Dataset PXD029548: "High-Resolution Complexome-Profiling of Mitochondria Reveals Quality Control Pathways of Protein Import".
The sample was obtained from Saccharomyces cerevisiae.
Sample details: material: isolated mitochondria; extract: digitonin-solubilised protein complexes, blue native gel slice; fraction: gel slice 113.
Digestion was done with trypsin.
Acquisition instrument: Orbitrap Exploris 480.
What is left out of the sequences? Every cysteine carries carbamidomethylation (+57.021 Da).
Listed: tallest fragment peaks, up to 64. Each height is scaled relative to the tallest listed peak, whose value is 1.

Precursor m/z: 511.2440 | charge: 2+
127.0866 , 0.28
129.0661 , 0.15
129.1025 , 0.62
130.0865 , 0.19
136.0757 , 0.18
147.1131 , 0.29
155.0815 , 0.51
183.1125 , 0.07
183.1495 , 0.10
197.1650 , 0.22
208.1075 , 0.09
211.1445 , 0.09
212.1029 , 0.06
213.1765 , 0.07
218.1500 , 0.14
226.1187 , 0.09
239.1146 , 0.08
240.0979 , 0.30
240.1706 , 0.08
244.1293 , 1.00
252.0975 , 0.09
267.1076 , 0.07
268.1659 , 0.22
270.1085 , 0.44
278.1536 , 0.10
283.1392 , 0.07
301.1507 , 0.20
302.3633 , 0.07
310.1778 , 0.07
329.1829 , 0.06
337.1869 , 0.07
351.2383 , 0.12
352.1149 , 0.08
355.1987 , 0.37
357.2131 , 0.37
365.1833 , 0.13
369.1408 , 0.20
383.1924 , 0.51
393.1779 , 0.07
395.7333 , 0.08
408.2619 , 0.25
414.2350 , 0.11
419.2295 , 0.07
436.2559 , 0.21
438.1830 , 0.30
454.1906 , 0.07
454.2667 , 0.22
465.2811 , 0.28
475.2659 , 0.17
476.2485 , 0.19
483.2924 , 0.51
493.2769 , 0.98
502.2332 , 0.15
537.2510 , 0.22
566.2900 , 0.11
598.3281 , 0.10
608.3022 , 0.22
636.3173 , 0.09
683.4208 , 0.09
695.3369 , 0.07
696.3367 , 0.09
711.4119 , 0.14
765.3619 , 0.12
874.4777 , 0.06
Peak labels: {"y1": 147.1131, "y2": 278.1536, "y3": 438.1830, "y4": 537.2510, "y5": 636.3173, "y6": 765.3619, "y6 2+": 383.1924, "y1-H2O": 129.1025, "y1-NH3": 130.0865, "b2-H2O": 239.1146, "b2-NH3": 240.0979, "b3-NH3": 369.1408, "b5-H2O": 566.2900, "prec-H2O 2+": 502.2332}
Proposed peptides:
* QQEVVCMK (99%)
Chemical formula: C41H72N12O14S2
Intensity explained: 26%
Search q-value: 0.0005
Precursor neutral mass: 1020.473 Da